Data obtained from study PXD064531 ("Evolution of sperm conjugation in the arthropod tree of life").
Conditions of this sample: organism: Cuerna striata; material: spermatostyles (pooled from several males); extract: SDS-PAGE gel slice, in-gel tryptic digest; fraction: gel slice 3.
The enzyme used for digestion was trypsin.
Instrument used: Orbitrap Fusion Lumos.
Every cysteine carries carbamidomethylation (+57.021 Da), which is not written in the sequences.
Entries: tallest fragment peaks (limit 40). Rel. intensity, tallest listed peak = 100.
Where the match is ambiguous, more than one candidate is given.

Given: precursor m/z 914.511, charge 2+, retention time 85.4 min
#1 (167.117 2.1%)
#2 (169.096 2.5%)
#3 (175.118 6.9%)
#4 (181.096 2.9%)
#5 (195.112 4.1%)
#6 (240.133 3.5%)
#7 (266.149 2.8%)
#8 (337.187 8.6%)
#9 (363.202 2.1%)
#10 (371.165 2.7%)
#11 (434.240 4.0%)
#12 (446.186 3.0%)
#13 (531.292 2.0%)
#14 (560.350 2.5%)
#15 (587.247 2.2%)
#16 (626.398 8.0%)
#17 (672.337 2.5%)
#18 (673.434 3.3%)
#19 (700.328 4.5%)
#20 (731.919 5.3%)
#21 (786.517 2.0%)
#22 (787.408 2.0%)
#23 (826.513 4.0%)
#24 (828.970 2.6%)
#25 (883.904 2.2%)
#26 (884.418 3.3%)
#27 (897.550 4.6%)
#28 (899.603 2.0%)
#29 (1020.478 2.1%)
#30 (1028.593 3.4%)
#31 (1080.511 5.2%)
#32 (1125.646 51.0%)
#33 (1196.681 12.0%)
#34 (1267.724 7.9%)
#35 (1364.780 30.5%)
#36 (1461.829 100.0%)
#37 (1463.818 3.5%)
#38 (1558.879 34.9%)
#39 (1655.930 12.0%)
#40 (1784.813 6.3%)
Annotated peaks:
- 175.118: y1
- 626.398: y6
- 826.513: y8
- 897.550: y9
- 1028.593: y10
- 1125.646: y11
- 1196.681: y12
- 1267.724: y13
- 1364.780: y14
- 1461.829: y15
- 1558.879: y16
- 1655.930: y17
- 167.117: internal-PP-CO
- 169.096: internal-PA
- 195.112: internal-PP
- 240.133: internal-PAA
- 266.149: internal-PPA
- 337.187: internal-PPAA
- 363.202: internal-PPPA
- 434.240: internal-PPPAA
- 531.292: internal-PPPPAA
Proposed peptide: ATPPPPAAPMASIPVAAIR
Confidence: secure
Mods: none
Backbone bonds with an ion: 12 of 18